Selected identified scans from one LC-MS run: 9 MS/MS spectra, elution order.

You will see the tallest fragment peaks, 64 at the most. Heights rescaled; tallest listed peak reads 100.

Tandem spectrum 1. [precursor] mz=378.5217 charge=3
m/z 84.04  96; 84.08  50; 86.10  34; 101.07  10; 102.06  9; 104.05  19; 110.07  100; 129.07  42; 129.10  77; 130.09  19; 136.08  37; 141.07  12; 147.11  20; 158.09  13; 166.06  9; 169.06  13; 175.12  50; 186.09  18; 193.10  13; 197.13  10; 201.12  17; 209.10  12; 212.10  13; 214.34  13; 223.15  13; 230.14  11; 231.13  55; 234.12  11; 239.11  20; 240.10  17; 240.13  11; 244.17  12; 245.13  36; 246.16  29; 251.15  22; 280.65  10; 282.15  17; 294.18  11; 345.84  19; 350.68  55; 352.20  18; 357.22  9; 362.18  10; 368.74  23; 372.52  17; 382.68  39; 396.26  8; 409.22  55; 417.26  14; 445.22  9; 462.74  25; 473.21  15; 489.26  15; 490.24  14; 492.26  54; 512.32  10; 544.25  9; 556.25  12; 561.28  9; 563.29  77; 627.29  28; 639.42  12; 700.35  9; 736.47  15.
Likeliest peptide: QQLHAM(+15.99)YAR
Chance of being right: 0.99
Modifications: oxidation on M6
Protein's organism: Dreissena polymorpha
Order taken from the database: Q1-L3
Explained peaks: {"immonium H": 110.07, "immonium Q-NH3": 84.04, "y5-CH4SO": 563.29, "y3": 409.22, "y6-CH4SO^2": 350.68, "y4-CH4SO": 492.26, "y1": 175.12, "y6^2": 382.68, "immonium Y": 136.08, "b4-H2O^2": 245.13, "immonium L/I": 86.10, "y2": 246.16, "y5": 627.29, "b2-H2O": 239.11, "immonium M": 104.05, "b3-H2O": 352.20, "p-H2O^3": 372.52, "b2-NH3": 240.10, "b4-H2O": 489.26, "b4-NH3": 490.24, "y1-NH3": 158.09, "y4": 556.25, "b5-H2O^2": 280.65, "a1": 101.07, "y6-CH4SO": 700.35, "b5-NH3": 561.28}

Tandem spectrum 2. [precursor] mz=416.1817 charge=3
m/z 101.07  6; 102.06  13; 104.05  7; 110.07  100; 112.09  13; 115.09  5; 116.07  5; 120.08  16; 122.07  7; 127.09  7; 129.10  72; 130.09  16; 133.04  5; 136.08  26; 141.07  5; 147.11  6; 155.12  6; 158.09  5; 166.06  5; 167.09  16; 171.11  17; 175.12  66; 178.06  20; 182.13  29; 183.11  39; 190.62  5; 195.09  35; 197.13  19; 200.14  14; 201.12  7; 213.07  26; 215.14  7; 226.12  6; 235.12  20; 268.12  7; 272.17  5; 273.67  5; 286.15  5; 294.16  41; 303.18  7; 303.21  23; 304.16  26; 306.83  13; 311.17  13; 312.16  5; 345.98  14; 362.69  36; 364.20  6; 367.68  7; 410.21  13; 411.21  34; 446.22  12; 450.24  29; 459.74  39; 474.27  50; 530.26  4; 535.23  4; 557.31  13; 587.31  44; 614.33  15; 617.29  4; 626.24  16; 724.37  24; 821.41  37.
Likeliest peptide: GHVDC(+57.02)GM(+15.99)GLER
Chance of being right: 0.99
Modifications: carbamidomethylation on C5 and oxidation on M7
Protein's organism: Dreissena polymorpha
Order taken from the database: G1-H2, D4-G6, G8-L9
Explained peaks: {"immonium H": 110.07, "y1": 175.12, "y4": 474.27, "b3": 294.16, "b2": 195.09, "y2": 304.16, "a2": 167.09, "b6": 626.24, "y6-CH4SO": 614.33, "immonium E": 102.06, "immonium R-NH3": 112.09, "immonium M": 104.05, "immonium C(cam)": 133.04, "y1-NH3": 158.09, "y2-H2O": 286.15}

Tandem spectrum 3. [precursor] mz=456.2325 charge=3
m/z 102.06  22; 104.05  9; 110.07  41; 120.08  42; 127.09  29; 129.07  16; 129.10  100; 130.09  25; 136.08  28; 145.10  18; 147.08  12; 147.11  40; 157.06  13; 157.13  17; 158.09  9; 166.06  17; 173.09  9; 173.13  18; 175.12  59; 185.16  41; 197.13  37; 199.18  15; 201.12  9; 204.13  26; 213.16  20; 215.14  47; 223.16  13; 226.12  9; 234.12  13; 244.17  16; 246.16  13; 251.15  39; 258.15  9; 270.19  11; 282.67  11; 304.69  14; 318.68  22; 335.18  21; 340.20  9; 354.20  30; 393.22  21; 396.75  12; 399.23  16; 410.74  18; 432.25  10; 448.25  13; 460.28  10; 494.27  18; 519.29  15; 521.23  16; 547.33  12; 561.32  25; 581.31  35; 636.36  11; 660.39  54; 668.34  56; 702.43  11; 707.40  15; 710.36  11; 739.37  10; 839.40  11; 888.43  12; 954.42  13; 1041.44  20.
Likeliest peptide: VLLSDEEYRDK
Chance of being right: 0.99
Modifications: none
Protein's organism: Dreissena polymorpha
Order taken from the database: V1-L2, Y8-D10
Explained peaks: {"y1-H2O": 129.10, "a2": 185.16, "y1": 147.11, "y4": 581.31, "immonium Y": 136.08, "y1-NH3": 130.09, "immonium E": 102.06, "b2": 213.16, "y8": 1041.44, "y8^2": 521.23, "y7": 954.42, "y6": 839.40, "y5": 710.36}

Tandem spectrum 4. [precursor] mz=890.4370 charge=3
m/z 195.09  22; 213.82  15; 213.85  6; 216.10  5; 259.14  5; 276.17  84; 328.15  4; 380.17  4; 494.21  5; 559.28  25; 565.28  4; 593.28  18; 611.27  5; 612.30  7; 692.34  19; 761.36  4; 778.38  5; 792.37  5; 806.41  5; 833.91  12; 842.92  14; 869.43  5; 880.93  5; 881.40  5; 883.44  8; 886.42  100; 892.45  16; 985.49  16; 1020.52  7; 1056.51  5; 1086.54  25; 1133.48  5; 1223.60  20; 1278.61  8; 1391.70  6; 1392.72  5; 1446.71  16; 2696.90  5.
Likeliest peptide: HGGGANVVSLQSGNPAHTVPTEPADTR
Chance of being right: 0.99
Modifications: none
Protein's organism: Dreissena polymorpha
Order taken from the database: H1-G2, G3-A5, S9-L10, S12-N14, P15-A16, P20-E22, P23-D25, T26-R27
Explained peaks: {"y8": 886.42, "y2": 276.17, "y10": 1086.54, "y5": 559.28, "b2": 195.09, "y11": 1223.60, "b8": 692.34, "b7": 593.28, "y9": 985.49, "b16": 1446.71, "b10": 892.45, "b18^2": 842.92, "b18-H2O^2": 833.91, "b14": 1278.61, "b19-H2O^2": 883.44, "b11": 1020.52, "y11^2": 612.30, "y13": 1391.70, "b17^2": 792.37, "internal QS": 216.10, "internal PTEPAD": 611.27, "y2-NH3": 259.14, "b6": 494.21, "b9-H2O": 761.36, "a7": 565.28, "internal PTE": 328.15, "b5": 380.17}

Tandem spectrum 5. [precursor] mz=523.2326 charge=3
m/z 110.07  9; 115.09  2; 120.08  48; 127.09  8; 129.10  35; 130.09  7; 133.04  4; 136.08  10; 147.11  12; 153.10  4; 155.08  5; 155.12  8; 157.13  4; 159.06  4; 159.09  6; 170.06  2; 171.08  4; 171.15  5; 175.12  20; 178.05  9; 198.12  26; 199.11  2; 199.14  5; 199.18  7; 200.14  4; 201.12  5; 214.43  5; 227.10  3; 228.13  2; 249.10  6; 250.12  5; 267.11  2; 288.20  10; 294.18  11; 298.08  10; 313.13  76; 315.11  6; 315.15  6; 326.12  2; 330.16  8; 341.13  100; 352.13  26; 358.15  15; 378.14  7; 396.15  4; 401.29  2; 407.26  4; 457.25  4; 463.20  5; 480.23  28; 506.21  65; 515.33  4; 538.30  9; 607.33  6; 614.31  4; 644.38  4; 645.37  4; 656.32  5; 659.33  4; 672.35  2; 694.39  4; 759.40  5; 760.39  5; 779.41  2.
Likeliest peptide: EHEM(+15.99)ESDGVMLFK
Chance of being right: 0.99
Modifications: oxidation on M4
Protein's organism: Dreissena polymorpha
Order taken from the database: E1-H2, M4-D7, G8-V9
Explained peaks: {"immonium F": 120.08, "y1-H2O": 129.10, "y1": 147.11, "y2": 294.18, "immonium H": 110.07, "y4": 538.30, "y1-NH3": 130.09, "b3-H2O": 378.14, "b2-H2O": 249.10, "y6": 694.39, "b3": 396.15, "y3": 407.26, "b2": 267.11}

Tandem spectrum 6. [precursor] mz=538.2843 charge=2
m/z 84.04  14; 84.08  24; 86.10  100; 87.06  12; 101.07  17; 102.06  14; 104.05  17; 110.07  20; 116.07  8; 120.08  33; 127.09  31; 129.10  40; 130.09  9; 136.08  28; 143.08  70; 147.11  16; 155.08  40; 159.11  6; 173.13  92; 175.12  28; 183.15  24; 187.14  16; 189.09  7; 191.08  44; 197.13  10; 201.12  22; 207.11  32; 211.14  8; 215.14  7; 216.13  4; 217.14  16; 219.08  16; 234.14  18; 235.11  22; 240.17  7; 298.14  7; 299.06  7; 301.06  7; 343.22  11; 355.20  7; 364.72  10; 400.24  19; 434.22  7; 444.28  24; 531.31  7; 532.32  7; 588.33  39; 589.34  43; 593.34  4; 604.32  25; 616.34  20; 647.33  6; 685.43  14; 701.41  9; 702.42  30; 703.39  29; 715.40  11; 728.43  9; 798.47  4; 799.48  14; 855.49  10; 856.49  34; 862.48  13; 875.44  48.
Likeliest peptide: TVGDVGLGAMR
Chance of being right: 0.99
Modifications: none
Protein's organism: Dreissena polymorpha
Order taken from the database: T1-V2, G3-D4, G6-L7, G8-M10
Explained peaks: {"immonium L/I": 86.10, "a2": 173.13, "y9": 875.44, "y7": 703.39, "y1": 175.12, "y6": 604.32, "b2": 201.12, "immonium M": 104.05, "y4": 434.22}

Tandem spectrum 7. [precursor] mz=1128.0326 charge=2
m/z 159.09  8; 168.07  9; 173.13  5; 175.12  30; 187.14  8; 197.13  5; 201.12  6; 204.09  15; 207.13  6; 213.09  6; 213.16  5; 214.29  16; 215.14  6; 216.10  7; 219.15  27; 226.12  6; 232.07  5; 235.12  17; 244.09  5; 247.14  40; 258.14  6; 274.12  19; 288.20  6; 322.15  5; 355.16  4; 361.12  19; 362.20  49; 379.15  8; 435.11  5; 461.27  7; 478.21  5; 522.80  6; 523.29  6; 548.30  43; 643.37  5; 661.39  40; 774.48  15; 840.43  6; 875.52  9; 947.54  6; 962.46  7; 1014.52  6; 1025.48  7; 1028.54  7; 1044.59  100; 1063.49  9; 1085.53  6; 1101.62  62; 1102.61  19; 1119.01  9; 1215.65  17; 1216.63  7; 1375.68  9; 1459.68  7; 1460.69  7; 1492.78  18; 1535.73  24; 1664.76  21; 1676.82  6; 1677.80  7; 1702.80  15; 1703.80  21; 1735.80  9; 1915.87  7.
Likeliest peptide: FVLC(+57.02)AEC(+57.02)C(+57.02)NPETILSVSQK
Chance of being right: 0.99
Modifications: carbamidomethylation on C4, carbamidomethylation on C7 and carbamidomethylation on C8
Protein's organism: Dreissena polymorpha
Order taken from the database: F1-V2, L3-C4, P10-E11, S17-K19
Explained peaks: {"y10": 1101.62, "y3": 362.20, "y5": 548.30, "b2": 247.14, "y6": 661.39, "a2": 219.15, "y13": 1535.73, "y14": 1664.76, "internal C(+57.02)AE": 361.12, "internal LC(+57.02)": 274.12, "y11": 1215.65, "y7": 774.48, "y15": 1735.80, "y12": 1375.68, "y8": 875.52, "p-H2O^2": 1119.01, "internal TI-CO": 187.14, "internal SQ": 216.10, "y4": 461.27, "internal LS": 201.12, "y2-NH3": 258.14, "internal TI": 215.14, "y6-H2O": 643.37, "internal LS-CO": 173.13, "internal C(+57.02)A": 232.07, "internal TI-H2O": 197.13, "internal VL": 213.16, "internal C(+57.02)C(+57.02)N": 435.11}

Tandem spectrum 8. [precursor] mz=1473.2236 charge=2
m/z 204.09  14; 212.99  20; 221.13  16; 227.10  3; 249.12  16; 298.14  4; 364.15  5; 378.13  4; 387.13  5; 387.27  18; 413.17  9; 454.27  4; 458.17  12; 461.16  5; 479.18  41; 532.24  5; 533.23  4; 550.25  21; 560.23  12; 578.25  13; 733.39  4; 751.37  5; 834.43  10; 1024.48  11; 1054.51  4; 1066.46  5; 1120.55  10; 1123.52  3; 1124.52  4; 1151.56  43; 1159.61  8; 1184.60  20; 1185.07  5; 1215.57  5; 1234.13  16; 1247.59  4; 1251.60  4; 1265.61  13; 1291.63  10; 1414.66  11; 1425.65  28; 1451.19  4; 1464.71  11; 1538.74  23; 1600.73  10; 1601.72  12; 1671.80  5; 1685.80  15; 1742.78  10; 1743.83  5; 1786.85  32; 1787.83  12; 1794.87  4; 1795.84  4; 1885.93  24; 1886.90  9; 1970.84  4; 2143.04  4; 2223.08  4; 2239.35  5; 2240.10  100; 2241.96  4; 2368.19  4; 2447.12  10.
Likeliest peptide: TFDDVKPGSIVTFIC(+57.02)NPGYTSSGDLVR
Chance of being right: 0.99
Modifications: carbamidomethylation on C15
Protein's organism: Dreissena polymorpha
Order taken from the database: T1-F2, G8-I10, G18-Y19, S21-D24, L25-R27
Explained peaks: {"y21": 2240.10, "y11": 1151.56, "b4": 479.18, "y16": 1786.85, "y13": 1425.65, "y17": 1885.93, "y14": 1538.74, "a5": 550.25, "y22^2": 1184.60, "y3": 387.27, "y23^2": 1234.13, "b2": 249.12, "a2": 221.13, "y15": 1685.80, "b5": 578.25, "y12": 1265.61, "b5-H2O": 560.23, "p-NH3^2": 1464.71, "y8": 834.43, "y21^2": 1120.55, "y24^2": 1291.63, "b11": 1159.61, "b22-H2O^2": 1185.07, "b4-H2O": 461.16, "b3": 364.15, "y22": 2368.19, "y10": 1054.51, "y20": 2143.04, "y21-NH3": 2223.08, "b16": 1794.87, "internal PGSIV": 454.27, "y12-H2O": 1247.59, "internal FDD": 378.13, "y7": 733.39}

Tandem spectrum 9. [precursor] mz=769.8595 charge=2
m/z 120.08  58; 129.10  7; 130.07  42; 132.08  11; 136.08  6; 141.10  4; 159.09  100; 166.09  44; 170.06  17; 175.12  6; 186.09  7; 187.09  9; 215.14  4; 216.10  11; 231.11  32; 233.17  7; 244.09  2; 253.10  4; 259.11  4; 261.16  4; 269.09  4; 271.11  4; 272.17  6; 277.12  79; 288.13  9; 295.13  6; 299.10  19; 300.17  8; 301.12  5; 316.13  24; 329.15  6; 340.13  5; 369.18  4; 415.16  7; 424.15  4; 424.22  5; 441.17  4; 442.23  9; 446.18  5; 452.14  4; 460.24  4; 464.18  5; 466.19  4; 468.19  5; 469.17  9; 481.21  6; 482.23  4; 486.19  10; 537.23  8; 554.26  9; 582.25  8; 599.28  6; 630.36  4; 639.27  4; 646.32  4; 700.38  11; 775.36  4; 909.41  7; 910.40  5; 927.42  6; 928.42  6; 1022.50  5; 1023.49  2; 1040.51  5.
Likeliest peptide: ANGNEIGSTTLWEF
Chance of being right: 0.90
Modifications: none
Protein's organism: Dreissena polymorpha
Order taken from the database: A1-N2, G3-E5, G7-L11
Explained peaks: {"immonium W": 159.09, "y2-H2O": 277.12, "immonium F": 120.08, "y1": 166.09, "internal WE": 316.13, "b5": 486.19, "internal WE-CO": 288.13, "b5-NH3": 469.17, "b6-NH3": 582.25, "internal LW": 300.17, "internal NGNE": 415.16, "b2": 186.09, "b10-H2O isotope": 928.42, "internal LW-CO": 272.17, "b10-H2O": 927.42, "y2": 295.13, "b6": 599.28, "y3": 481.21, "internal GNE": 301.12, "b11-H2O": 1040.51, "b4-NH3": 340.13, "b5-H2O": 468.19, "b7-NH3": 639.27, "internal TL": 215.14, "internal NE": 244.09}

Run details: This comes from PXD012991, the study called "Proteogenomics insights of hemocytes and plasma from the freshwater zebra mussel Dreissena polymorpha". Source species: Dreissena polymorpha. Protein cleavage by trypsin. The instrument used was Q Exactive.